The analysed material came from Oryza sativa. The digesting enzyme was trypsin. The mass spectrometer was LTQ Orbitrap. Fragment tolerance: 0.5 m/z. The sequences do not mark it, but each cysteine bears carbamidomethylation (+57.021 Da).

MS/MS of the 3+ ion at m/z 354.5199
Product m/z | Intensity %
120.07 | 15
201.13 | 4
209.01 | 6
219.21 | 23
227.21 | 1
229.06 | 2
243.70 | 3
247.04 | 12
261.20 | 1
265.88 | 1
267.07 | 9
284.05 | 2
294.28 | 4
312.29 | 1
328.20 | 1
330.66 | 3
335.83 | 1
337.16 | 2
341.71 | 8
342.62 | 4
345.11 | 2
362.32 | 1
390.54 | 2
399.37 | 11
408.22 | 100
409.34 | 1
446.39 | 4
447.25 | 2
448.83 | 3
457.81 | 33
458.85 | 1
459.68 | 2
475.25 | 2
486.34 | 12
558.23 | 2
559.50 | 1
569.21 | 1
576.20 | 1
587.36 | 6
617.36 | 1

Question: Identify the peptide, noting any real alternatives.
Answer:
#1 FVDLTMAHK (confidence 0.99)

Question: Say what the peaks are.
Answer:
ion	m/z
y7²⁺	408.22
y8²⁺	457.81
a2	219.21
Imm-F	120.07
b2	247.04
y4	486.34
y7-H2O²⁺	399.37
y2-NH3 or y7-NH3³⁺	267.07
y6-H2O²⁺	341.71
y5	587.36
y5²⁺	294.28
y4²⁺	243.70
y8-H2O²⁺	448.83
b4	475.25

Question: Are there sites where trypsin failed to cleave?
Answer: No site was missed.

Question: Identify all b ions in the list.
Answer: b2 and b4.

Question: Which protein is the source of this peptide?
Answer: Os06g0646500 protein (Os06g0646500, Q0DAL0), residues 184 to 192; it is shared, with other genes numbering 1.